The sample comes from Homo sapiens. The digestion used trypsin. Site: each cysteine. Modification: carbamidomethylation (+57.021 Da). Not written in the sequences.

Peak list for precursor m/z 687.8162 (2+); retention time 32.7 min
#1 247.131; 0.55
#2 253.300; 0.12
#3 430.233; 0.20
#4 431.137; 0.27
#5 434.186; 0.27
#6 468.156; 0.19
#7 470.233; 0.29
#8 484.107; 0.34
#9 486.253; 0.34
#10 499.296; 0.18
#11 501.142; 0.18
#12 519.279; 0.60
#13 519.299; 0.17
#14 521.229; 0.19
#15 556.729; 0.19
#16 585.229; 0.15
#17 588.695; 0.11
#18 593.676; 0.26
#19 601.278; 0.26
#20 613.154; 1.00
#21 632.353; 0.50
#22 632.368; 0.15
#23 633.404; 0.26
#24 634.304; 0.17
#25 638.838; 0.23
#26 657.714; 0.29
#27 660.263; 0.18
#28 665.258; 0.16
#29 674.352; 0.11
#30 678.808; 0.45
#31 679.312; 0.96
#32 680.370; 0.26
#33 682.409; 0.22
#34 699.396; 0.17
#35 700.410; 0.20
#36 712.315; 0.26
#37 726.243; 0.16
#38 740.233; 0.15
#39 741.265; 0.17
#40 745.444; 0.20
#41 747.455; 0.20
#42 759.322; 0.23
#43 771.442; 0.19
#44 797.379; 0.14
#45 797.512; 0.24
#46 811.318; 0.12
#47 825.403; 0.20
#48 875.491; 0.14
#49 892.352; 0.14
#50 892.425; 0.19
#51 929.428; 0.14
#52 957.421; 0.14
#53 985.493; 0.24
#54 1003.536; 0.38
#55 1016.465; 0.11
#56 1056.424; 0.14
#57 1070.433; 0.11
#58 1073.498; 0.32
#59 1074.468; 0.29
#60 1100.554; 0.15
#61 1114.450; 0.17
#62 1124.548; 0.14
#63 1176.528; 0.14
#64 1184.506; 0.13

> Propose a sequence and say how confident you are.
QY(ph)EELLAEATK
Probability correct: 99%
Next best: nothing close

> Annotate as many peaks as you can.
y4-H2O (430.233); b3-NH3 (484.107); b3 (501.142); y5 (519.279); b4-NH3 (613.154); y6 (632.368); p-H2O++ (678.808); p-NH3++ (679.312); b5-NH3 (726.243); y7 (745.444); y9 (1003.536); b8 (1056.424)

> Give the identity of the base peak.
The ion b4-NH3 gives the peak at m/z 613.154; it corresponds to the first 4 residues (QYEE), charge 1+ after loss of ammonia.

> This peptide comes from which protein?
Histone-lysine N-methyltransferase NSD3 (NSD3, Q9BZ95), residues 335 to 345.